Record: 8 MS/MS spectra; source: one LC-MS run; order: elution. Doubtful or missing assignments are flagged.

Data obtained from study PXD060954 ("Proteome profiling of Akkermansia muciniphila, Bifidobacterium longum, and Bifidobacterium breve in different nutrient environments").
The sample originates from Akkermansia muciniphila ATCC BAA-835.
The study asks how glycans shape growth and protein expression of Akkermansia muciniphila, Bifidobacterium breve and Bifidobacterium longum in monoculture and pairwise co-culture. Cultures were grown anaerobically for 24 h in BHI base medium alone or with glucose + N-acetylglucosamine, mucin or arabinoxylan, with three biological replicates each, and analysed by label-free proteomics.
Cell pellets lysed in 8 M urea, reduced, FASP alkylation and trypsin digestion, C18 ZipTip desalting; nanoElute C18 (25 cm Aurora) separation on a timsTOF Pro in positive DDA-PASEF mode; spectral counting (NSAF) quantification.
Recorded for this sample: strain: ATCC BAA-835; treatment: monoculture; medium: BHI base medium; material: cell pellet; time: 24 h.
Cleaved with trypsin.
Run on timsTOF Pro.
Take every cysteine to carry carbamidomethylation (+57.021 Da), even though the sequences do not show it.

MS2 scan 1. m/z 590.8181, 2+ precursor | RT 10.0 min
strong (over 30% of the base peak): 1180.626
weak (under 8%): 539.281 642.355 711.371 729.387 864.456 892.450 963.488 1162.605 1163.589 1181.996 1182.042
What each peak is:
m/z 1180.626: precursor
m/z 642.355: b6
m/z 729.387: b7
m/z 963.488: b9
m/z 892.450: b8
m/z 539.281: y5
m/z 711.371: b7-H2O
m/z 864.456: a8
Match: RASIVDSYAAK
Confidence: 0.90
Modified residues: none
Explained intensity: 94%
Bonds covered: 4 of 10
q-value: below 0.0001
Source protein: Trigger factor (tig, B2UQZ3)
Protein's organism: Akkermansia muciniphila

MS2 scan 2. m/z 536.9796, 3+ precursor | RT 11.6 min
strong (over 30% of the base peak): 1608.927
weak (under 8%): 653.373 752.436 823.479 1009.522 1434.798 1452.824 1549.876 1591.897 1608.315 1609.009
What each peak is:
m/z 1608.927: precursor
m/z 1452.824: y14
m/z 1434.798: b14
m/z 823.479: y7-NH3
m/z 653.373: y5-NH3
m/z 752.436: y6-NH3
Match: RGLAATQAAVLRPER
Confidence: 0.60

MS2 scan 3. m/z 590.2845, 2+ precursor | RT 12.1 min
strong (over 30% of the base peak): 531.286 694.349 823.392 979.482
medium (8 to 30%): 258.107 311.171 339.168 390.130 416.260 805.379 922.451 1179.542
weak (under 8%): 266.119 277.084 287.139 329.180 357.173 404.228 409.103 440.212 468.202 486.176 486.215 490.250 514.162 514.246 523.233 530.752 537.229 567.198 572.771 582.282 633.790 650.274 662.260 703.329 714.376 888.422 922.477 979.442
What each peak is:
m/z 823.392: y6
m/z 694.349: y5
m/z 531.286: y4
m/z 979.482: y8
m/z 805.379: y6-H2O
m/z 922.451: y7
m/z 339.168: b4-H2O
m/z 416.260: y3
m/z 258.107: b3
m/z 357.173: b4
m/z 468.202: b5-H2O
m/z 329.180: a4
m/z 486.215: b5
m/z 490.250: y8++
Match: EAGVEYDLQR
Confidence: 0.99
Modified residues: none
Explained intensity: 71%
Bonds covered: 6 of 9
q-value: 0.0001
Source protein: Dihydroxy-acid dehydratase (ilvD, B2UR52)
Protein's organism: Akkermansia muciniphila

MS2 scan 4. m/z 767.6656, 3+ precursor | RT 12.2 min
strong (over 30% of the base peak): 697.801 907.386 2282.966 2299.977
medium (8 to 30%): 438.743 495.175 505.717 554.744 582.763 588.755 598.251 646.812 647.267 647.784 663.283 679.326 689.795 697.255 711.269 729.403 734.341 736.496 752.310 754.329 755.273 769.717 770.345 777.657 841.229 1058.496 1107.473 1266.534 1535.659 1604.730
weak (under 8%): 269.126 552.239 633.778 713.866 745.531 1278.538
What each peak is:
m/z 907.386: y7
m/z 697.801: b14++
m/z 1604.730: b16
m/z 697.255: y5
m/z 495.175: y3
m/z 588.755: y10-H2O++
m/z 582.763: b12++
m/z 647.267: b13++
m/z 1107.473: b11
Match: EGADVNHQNAAGETPLMACCR
Confidence: 0.90
Modified residues: only the fixed ones
Explained intensity: 38%
Bonds covered: 6 of 20
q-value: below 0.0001
Source protein: Ankyrin (Amuc_1548, B2ULI2)
Protein's organism: Akkermansia muciniphila

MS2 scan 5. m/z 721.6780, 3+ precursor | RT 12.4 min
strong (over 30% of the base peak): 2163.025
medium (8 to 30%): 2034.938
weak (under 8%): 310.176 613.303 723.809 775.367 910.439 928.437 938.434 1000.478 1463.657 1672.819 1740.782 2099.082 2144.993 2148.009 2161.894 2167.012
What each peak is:
m/z 2163.025: precursor
m/z 2034.938: y17
m/z 775.367: b8
m/z 1463.657: b13
m/z 613.303: y9++
m/z 938.434: b9
m/z 1740.782: b15
m/z 310.176: y2
m/z 910.439: a9
m/z 1000.478: y7
Match: KPYTGNGGYPQYHYNIYK
Confidence: 0.90
Modified residues: none
Explained intensity: 84%
Bonds covered: 7 of 17
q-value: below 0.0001
Source protein: ATP-grasp domain-containing protein (Amuc_0730, B2UQ32)
Protein's organism: Akkermansia muciniphila

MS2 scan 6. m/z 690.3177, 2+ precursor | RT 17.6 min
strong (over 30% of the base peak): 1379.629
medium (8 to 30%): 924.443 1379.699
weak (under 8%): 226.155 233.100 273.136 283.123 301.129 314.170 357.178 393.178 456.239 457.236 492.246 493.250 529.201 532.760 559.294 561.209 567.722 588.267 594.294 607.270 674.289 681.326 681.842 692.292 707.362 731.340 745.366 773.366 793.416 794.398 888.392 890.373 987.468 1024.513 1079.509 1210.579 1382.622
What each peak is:
m/z 1379.629: precursor
m/z 301.129: b2
m/z 273.136: a2
m/z 888.392: b7
m/z 681.326: precursor-H2O++
m/z 607.270: y5
m/z 1079.509: y9
m/z 674.289: b5
m/z 773.366: b6
m/z 987.468: b8
m/z 393.178: y3
m/z 492.246: y4
m/z 561.209: b4
m/z 745.366: a6
m/z 283.123: b2-H2O
Match: HYMELVDVMDK
Confidence: 0.99
Modified residues: none
Explained intensity: 66%
Bonds covered: 6 of 10
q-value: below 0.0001
Source protein: dTTP/UTP pyrophosphatase (Amuc_0586, B2UPE6)
Protein's organism: Akkermansia muciniphila

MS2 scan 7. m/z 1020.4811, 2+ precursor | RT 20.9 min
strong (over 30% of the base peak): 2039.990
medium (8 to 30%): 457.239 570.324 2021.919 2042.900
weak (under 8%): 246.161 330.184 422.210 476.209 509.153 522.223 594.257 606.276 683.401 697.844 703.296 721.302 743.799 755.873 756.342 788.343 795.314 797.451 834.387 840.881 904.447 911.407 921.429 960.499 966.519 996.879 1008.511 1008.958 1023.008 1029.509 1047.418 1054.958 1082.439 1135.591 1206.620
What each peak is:
m/z 570.324: b5
m/z 457.239: b4
m/z 795.314: y7
m/z 797.451: b7
m/z 911.407: y16-H2O++
m/z 683.401: b6
m/z 960.499: b8
m/z 522.223: y4
Match: SLQQILNYGDISDADMEK
Confidence: 0.90
Modified residues: none
Explained intensity: 15%
Bonds covered: 7 of 17
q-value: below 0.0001
Source protein: Aspartyl/glutamyl-tRNA(Asn/Gln) amidotransferase subunit B (gatB, B2UMA7)
Protein's organism: Akkermansia muciniphila
Likely co-fragmented peptide: DDYDVLIAPDGNILHVDR (2+), giving b4 509.153, b6 721.302, b7 834.387, y11 1206.620

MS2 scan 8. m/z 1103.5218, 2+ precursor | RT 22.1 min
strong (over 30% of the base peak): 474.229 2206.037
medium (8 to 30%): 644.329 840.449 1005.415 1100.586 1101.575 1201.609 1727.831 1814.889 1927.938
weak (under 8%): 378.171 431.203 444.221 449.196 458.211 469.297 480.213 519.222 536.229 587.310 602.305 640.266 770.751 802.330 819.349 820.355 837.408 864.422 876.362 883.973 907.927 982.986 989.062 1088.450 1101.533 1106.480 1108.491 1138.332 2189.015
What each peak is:
m/z 2206.037: precursor
m/z 474.229: y4
m/z 644.329: y6
m/z 840.449: y8
m/z 1927.938: y18
m/z 1727.831: y16
m/z 1201.609: y11
m/z 1005.415: b9
m/z 1100.586: y10
m/z 1814.889: y17
m/z 907.927: y17++
m/z 1106.480: b10
m/z 864.422: y16++
m/z 536.229: b5
m/z 587.310: y5
m/z 819.349: b8
m/z 1088.450: b10-H2O
Match: DYLSGPEGWTPYPVGIPSDR
Confidence: 0.99
Modified residues: none
Explained intensity: 78%
Bonds covered: 11 of 19
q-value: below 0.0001
Source protein: Redoxin domain protein (Amuc_0260, B2UMF4)
Protein's organism: Akkermansia muciniphila